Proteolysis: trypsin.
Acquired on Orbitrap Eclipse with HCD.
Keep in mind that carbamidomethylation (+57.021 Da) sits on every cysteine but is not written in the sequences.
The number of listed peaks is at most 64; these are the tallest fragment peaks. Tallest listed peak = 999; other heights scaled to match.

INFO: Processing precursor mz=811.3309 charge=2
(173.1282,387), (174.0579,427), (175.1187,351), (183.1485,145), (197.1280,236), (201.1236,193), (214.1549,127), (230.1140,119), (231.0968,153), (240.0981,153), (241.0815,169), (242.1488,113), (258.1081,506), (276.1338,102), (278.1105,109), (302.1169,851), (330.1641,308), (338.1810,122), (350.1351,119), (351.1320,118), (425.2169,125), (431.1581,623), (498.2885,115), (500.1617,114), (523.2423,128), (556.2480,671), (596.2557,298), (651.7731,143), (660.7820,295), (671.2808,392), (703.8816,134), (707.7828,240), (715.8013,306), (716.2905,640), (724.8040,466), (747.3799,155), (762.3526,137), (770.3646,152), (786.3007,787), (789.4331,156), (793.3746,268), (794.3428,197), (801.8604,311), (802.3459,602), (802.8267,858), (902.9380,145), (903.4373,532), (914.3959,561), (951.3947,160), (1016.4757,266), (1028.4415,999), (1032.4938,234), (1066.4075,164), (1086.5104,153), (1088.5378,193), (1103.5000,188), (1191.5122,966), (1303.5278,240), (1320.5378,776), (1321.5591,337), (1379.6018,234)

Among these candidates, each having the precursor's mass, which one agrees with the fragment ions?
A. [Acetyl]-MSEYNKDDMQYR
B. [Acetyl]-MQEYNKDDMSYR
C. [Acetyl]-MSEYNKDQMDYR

B; [Acetyl]-MQEYNKDDMSYR. Matched b and y ions by option: 4 for A, 18 for B and 4 for C.

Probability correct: 99%
Peaks accounted for: {"174.0579": "b1", "175.1187": "y1", "230.1140": "internal-QE-CO", "240.0981": "internal-QE-H2O", "258.1081": "internal-QE", "278.1105": "internal-YN", "302.1169": "b2", "338.1810": "y2", "425.2169": "y3", "431.1581": "b3", "556.2480": "y4", "596.2557": "y9^2+", "651.7731": "y10-H2O^2+", "660.7820": "y10^2+", "671.2808": "y5", "715.8013": "y11-H2O^2+", "716.2905": "y11-NH3^2+", "724.8040": "y11^2+", "786.3007": "y6", "802.8267": "precursor-NH3^2+", "914.3959": "y7", "951.3947": "b7", "1028.4415": "y8", "1066.4075": "b8", "1191.5122": "y9", "1303.5278": "y10-NH3", "1320.5378": "y10"}